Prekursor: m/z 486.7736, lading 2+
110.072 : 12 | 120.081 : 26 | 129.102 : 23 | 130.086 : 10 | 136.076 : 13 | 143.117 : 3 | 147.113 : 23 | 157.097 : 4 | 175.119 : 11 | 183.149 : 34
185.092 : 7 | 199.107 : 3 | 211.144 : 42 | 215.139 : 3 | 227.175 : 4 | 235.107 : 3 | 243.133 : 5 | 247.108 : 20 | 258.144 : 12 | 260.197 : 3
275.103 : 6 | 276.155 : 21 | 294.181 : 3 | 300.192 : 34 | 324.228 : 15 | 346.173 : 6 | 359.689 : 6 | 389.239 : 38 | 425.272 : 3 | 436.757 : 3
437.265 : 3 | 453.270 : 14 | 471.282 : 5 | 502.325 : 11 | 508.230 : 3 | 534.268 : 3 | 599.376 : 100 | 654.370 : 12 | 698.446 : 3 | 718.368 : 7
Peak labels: y1 = 147.113, y2 = 276.155, y3 = 389.239, y4 = 502.325, y5 = 599.376, y5^2+ = 300.192, y6 = 698.446, b2 = 275.103, y1-18 = 129.102, y1-17 = 130.086, y2-18 = 258.144, a2 = 247.108, a3 = 346.173, int. PI-28 = 183.149, int. PI = 211.144, int. IE-28 = 215.139, int. II = 227.175, int. IE = 243.133, int. PII = 324.228, int. PIIE = 453.270, immonium Y = 136.076
Possible sequences:
1. [-17.0265]-QYVPIIEK - 99%
Modifications: cyclisation to pyroglutamate on the N-terminus
Elemental formula: C47H73N9O13
Monoisotopic mass: 971.5328 Da
Precursor mass error: -0.1 ppm
Bonds covered: 6 of 7
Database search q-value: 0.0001
Source protein: Lanosterol 14-alpha demethylase (Cyp51a1, Q8K0C4)
Measured neutral mass: 971.533 Da

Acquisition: Organism(s): Mus musculus. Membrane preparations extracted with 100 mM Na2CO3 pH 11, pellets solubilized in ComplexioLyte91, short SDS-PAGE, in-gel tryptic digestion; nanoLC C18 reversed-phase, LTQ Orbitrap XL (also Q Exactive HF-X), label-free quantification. Sample details: genotype: wild type; material: kidney; extract: integral membrane fraction (carbonate-extracted); time: adult. Proteins were subjected to digestion with trypsin.